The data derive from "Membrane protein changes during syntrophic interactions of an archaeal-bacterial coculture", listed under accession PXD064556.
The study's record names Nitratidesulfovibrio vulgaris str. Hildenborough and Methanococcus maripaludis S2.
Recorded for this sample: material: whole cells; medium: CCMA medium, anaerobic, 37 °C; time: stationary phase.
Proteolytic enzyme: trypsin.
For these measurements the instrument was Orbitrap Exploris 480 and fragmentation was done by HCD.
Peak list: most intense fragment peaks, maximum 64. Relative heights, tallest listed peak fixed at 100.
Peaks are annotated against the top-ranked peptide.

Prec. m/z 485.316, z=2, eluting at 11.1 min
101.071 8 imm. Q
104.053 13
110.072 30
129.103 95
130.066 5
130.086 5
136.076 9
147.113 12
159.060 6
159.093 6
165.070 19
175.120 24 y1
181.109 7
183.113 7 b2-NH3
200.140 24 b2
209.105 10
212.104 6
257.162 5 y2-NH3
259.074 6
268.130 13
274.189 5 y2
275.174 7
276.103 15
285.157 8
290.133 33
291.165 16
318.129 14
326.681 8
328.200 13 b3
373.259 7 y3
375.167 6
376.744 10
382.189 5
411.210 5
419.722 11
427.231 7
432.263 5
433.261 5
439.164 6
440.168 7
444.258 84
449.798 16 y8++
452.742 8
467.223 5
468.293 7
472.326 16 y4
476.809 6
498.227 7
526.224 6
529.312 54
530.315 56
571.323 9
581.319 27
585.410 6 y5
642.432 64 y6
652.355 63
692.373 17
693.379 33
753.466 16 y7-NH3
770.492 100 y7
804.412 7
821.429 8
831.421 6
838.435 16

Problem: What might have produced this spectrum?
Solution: AKQGIVVVR (secure)
Probable co-eluting peptide: MWAHPATR [z=2] - 318.13 b2, 444.26 y4, 526.22 b4, 581.32 y5, 652.36 y6, 838.44 y7